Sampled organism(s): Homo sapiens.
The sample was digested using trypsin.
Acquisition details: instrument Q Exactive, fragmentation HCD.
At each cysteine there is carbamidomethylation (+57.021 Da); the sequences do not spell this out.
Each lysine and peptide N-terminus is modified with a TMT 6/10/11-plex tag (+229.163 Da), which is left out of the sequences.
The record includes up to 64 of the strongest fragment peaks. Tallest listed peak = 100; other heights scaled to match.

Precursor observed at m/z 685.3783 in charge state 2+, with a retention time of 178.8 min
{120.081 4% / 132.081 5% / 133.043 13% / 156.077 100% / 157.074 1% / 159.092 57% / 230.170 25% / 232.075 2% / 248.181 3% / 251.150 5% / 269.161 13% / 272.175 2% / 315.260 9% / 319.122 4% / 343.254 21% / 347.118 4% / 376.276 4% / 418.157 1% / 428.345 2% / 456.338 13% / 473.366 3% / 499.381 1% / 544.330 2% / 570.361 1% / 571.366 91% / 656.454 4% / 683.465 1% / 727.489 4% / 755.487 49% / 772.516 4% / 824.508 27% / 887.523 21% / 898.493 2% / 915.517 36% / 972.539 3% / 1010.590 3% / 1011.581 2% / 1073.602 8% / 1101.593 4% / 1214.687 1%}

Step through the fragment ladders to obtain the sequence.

Converting the precursor at m/z 685.3783 (2+) to neutral mass gives 1368.742 Da.

b ions, from the N-terminus, starting at a proton (1.007):
b1 343.254: +342.247 = L/I with the terminal +229.16
b2 456.338: +113.084 = L/I
b3 571.366: +115.028 = D
b5 755.487: +184.121 = tentatively A + L/I, order unknown
b6 915.517: +160.030 = C(+57.02)
b7 1101.593: +186.076 = W
b8 1214.687: +113.094 = L/I
Spacing between the final b ion and MH+ minus water: 137.05 = H

Result: LLD[184.121 Da]CWLH, incomplete where a mass is shown. L stands for leucine or isoleucine, which have the same mass.

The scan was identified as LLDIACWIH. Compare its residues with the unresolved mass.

IA accounts for the 184.121 gap (calc. 184.121).
Calculated mass 1368.743 Da; observed 1368.742 Da.

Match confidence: 0.99
Ions assigned:
mz,ion
133.043,C(cam) immonium
156.077,y1
159.092,W immonium
230.170,cleaved tag
232.075,internal AC
251.150,y2-H2O
269.161,y2
315.260,a1
319.122,internal CW-CO
343.254,b1
347.118,internal CW
418.157,internal ACW
428.345,a2
456.338,b2
571.366,b3
727.489,a5
755.487,b5
887.523,a6
915.517,b6
1073.602,a7
1101.593,b7
1214.687,b8